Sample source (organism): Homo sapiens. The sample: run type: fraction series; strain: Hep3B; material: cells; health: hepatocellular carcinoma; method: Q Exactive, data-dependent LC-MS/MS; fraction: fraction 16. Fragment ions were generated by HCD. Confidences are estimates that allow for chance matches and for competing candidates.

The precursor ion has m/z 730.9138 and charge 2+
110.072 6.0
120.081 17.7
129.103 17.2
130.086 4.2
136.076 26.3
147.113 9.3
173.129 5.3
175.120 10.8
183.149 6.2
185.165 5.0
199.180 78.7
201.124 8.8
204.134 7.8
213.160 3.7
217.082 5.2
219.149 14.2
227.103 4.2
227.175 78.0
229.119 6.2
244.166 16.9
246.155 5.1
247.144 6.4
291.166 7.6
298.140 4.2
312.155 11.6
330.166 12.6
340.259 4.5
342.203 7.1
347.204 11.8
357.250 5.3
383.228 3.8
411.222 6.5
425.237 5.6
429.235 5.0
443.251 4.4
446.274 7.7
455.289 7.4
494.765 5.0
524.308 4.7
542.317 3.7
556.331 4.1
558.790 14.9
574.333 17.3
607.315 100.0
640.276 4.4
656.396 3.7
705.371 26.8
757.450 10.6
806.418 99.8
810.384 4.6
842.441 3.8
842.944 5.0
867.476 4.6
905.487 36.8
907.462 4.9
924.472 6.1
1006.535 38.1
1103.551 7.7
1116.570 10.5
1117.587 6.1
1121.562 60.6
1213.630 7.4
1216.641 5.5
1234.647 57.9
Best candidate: LLLDTVTMQVTAR [secure, 99%]
Elemental formula: C63H113N17O20S | Theoretical neutral mass: 1459.8069 Da | Matched intensity: 63% | Backbone bonds with an ion: 11 of 12 | Protein: Coatomer subunit gamma-1 (COPG1, Q9Y678) | Position in protein: 847-859 | Taxon: Homo sapiens | Neutral mass: 1459.813 Da | Residues whose order the peaks leave open: none
Ions assigned: {"173.129": "internal TV-CO", "175.120": "y1", "199.180": "a2", "201.124": "internal TV", "217.082": "internal DT", "227.175": "b2", "229.119": "internal LD", "246.155": "y2", "312.155": "internal LDT-H2O", "330.166": "internal LDT", "340.259": "b3", "342.203": "internal LLD", "347.204": "y3", "429.235": "internal LDTV", "443.251": "internal LLDT", "446.274": "y4", "455.289": "b4", "494.765": "y9-H2O++", "556.331": "b5", "574.333": "y5", "705.371": "y6", "806.418": "y7", "905.487": "y8", "1006.535": "y9", "1103.551": "y10-H2O", "1121.562": "y10", "1216.641": "y11-H2O", "1234.647": "y11"}